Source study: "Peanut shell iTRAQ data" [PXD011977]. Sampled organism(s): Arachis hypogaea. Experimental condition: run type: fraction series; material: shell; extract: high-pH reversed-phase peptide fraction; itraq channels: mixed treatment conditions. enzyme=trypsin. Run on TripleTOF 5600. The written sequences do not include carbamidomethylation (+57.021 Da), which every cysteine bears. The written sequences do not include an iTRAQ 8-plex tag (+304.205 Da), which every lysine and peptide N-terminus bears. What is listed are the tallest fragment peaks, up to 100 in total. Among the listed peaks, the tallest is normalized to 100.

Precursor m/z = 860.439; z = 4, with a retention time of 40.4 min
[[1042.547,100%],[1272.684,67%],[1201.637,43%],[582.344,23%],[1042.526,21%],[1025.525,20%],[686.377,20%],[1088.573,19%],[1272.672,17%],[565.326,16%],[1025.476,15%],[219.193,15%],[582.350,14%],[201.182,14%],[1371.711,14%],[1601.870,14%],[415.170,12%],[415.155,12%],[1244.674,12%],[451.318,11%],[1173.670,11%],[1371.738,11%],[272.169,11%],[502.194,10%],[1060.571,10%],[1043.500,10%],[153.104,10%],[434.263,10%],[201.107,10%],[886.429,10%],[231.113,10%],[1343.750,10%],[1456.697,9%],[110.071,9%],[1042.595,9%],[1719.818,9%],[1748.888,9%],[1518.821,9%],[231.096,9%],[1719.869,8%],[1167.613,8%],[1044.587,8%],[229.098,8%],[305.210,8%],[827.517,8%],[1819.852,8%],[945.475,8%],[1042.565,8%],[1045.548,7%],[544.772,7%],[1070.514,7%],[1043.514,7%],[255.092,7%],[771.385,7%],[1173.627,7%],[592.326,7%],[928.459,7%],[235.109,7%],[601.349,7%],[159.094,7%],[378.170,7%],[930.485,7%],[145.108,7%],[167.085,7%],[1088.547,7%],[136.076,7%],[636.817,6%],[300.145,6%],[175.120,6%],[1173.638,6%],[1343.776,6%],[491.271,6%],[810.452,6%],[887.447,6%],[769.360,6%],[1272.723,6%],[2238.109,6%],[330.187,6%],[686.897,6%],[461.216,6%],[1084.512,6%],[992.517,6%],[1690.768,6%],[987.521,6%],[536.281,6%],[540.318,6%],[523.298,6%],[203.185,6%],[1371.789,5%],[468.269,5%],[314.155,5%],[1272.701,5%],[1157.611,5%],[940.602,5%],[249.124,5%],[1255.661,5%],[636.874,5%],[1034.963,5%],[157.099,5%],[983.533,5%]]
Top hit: ERPNEGTLAVFTEFSPMADPSFEPGRPR [near certain]
Modifications: only the fixed ones; Molecular formula: C145[13C]7H232N41[15N]O47S; Monoisotopic mass: 3437.6981 Da; Order not fixed by the main ion series: R2-E5, F14-S15, P16-D19, S21-E23, P24-R26
Matched peaks:
175.12 y1 +R
272.17 y2 +P
582.35 y5 +PGR
945.48 y8 +SFE
1042.55 y9 +P
1456.70 y13
1690.77 y15 +FS
1819.85 y16 +E
2238.11 y20
434.26 b1 +E
930.49 b5
987.52 b6 +G
1088.57 b7 +T
1201.64 b8 +L
1272.68 b9 +A
1371.74 b10 +V
686.38 b10++
1518.82 b11 +F
810.45 b12++ +T
1748.89 b13 +E
468.27 y4-NH3
565.33 y5-NH3
928.46 y8-NH3
1025.53 y9-NH3
1025.48 y18-H2O++
536.28 b7-NH3++
592.33 b8-H2O++
1255.66 b9-NH3
1601.87 b12-H2O
1060.57 a7
1343.75 a10
201.11 internal PM-CO
229.10 internal PM
231.10 internal TE
231.11 internal FT-H2O
235.11 internal FS
249.12 internal FT
305.21 intact tag